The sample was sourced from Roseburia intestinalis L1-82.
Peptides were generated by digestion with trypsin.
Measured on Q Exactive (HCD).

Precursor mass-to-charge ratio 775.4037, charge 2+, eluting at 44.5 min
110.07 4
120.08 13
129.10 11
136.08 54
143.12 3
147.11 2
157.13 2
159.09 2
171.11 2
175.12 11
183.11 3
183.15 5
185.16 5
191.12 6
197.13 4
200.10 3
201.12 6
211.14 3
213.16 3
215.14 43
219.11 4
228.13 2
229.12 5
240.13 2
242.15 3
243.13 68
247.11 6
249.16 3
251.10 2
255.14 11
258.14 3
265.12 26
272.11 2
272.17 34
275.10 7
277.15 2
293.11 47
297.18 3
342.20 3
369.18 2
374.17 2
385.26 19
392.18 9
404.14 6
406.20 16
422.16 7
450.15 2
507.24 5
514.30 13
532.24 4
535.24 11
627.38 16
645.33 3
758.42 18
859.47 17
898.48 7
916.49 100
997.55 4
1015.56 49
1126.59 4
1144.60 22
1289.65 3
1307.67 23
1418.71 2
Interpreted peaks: 175.12 y1, 272.17 y2, 385.26 y3, 514.30 y4, 627.38 y5, 758.42 y6, 859.47 y7, 916.49 y8, 1015.56 y9, 1144.60 y10, 1307.67 y11, 243.13 b2, 406.20 b3, 535.24 b4, 255.14 y2-NH3, 898.48 y8-H2O, 997.55 y9-H2O, 1126.59 y10-H2O, 1289.65 y11-H2O, 645.33 y11-H2O(2+), 215.14 a2, 507.24 a4, 183.15 int. IP-CO, 201.12 int. EV-CO, 211.14 int. IP, 229.12 int. EV, 240.13 int. VGT-H2O, 258.14 int. VGT, 265.12 int. EY-CO, 275.10 int. EY-H2O, 293.11 int. EY, 374.17 int. MIE, 392.18 int. YEV, 404.14 int. EYE-H2O, 422.16 int. EYE, 136.08 immonium Y
Leading candidate: LEYEVGTMIEIPR (confidence 99%)
Modified residues: none | Calculated monoisotopic mass: 1548.7858 Da | Error: +4.6 ppm | Matched intensity: 87% | Backbone bonds with an ion: 11 of 12 | Source protein: Pyruvate, phosphate dikinase (ppdK, A0AAQ2UFV3) | Location: 740-752 | Protein's organism: Roseburia intestinalis | Neutral mass: 1548.793 Da